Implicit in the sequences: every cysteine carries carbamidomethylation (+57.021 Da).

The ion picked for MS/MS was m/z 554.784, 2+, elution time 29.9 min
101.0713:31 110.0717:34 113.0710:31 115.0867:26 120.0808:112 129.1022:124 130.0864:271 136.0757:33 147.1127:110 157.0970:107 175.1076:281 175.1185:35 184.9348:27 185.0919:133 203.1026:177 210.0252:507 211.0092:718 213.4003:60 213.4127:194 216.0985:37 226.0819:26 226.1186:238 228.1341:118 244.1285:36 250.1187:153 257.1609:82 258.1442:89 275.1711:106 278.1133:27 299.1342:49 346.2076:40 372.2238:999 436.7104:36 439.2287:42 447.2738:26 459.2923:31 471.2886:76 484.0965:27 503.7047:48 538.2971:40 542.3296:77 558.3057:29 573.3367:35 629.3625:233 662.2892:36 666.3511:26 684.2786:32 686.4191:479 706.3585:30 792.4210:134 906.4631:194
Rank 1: TTNYSAVPQK, 99%
Calculated monoisotopic mass: 1107.5560 Da
Cleavages seen: 8 of 9
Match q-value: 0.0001
Protein: Zinc finger CCCH domain-containing protein 14 (Zc3h14, Q8BJ05)
Position in protein: 369-378
Protein's organism: Mus musculus
Measured neutral mass: 1107.553 Da
Order taken from the database: none
Assigned peaks:
147.1127  y1+
275.1711  y2+
372.2238  y3+
471.2886  y4+
542.3296  y5+
629.3625  y6+
792.4210  y7+
906.4631  y8+
203.1026  b2+
129.1022  y1-H2O+
130.0864  y1-NH3+
257.1609  y2-H2O+
258.1442  y2-NH3+
185.0919  b2-H2O+
299.1342  b3-H2O+
175.1076  a2+
216.0985  internal TN
226.1186  internal PQ
250.1187  internal NY-CO
278.1133  internal NY
101.0713  Q immonium
136.0757  Y immonium

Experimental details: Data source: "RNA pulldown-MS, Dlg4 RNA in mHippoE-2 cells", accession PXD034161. Sample: Mus musculus. Sample details: strain: mHippoE-2; material: hippocampal cell line lysate; extract: RNA pulldown, streptavidin-agarose, biotin elution. The digest was prepared with trypsin. Spectrometer: Q Exactive HF.